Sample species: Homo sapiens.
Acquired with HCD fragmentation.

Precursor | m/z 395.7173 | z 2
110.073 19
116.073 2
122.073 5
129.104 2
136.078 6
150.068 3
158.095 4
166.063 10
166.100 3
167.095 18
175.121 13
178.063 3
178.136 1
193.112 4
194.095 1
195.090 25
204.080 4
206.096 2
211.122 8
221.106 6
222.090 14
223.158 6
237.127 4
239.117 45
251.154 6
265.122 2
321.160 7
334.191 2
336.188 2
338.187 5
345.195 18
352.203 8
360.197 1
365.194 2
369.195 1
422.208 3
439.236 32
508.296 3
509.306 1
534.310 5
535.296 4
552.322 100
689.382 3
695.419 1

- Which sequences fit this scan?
  THLTYR [99%]

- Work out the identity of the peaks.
  imm. H (110.073) | imm. Y (136.078) | y1-NH3 (158.095) | y1 (175.121) | a2 (211.122) | b2-H2O (221.106) | internal-HL-CO (223.158) | internal-TY-CO (237.127) | b2 (239.117) | internal-HL (251.154) | internal-TY (265.122) | y2-NH3 (321.160) | b3-H2O (334.191) | y5-H2O 2+ (336.188) | y2 (338.187) | y5 2+ (345.195) | b3 (352.203) | y3-NH3 (422.208) | y3 (439.236) | y4-H2O (534.310) | y4-NH3 (535.296) | y4 (552.322) | y5 (689.382)

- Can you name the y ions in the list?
  y1, y2, y3, y4 and y5.

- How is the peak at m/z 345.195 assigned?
  The peak at m/z 345.195 comes from y5 2+, that is, the last 5 residues (HLTYR), charge 2+.

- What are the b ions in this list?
  b2 and b3.